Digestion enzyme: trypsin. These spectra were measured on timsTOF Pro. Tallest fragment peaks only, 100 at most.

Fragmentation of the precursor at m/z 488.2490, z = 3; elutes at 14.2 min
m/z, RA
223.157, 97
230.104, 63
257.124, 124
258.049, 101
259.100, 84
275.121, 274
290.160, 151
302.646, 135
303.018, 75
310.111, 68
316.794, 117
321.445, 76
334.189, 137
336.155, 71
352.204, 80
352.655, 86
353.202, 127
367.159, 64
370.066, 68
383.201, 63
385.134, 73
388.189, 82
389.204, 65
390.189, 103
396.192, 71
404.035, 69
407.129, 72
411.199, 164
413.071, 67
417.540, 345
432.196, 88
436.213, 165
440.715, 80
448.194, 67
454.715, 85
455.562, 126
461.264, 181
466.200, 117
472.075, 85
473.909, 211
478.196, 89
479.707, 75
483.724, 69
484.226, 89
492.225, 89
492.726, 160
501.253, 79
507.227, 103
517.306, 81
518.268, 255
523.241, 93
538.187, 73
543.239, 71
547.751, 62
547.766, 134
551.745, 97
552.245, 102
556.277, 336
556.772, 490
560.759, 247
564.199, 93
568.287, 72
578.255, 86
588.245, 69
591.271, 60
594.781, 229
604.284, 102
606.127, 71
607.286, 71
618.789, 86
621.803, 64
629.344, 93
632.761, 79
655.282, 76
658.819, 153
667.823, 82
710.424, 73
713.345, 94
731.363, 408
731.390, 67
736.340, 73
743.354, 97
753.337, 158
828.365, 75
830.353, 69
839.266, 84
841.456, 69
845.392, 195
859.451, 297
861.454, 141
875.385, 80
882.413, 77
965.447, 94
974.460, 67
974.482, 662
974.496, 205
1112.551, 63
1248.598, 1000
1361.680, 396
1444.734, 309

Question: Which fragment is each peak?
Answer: {"518.268": "y5", "731.390": "y7 +GR", "859.451": "y9 +GA", "974.482": "y10 +D", "556.277": "y11++ +H", "1248.598": "y12 +H", "1361.680": "y13 +L", "352.204": "b3 +TLH", "604.284": "b5 +HD", "302.646": "b5++", "594.781": "b11++", "658.819": "b13++ +AG", "501.253": "y5-NH3", "547.766": "y11-NH3++", "334.189": "b3-H2O", "621.803": "b12-NH3++"}

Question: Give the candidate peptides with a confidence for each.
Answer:
1) TLHHDGAGRWGAGK | 0.99

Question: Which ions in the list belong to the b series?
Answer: b3, b5, b11 and b13.

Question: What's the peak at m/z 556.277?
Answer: The peak at m/z 556.277 is assigned to y11++, which represents the last 11 residues (HDGAGRWGAGK), charge 2+.

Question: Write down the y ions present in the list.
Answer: y5, y7, y9, y10, y11, y12 and y13.

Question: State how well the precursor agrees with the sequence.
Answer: The calculated m/z equals 488.2481; accordingly, the error equals +1.8 ppm.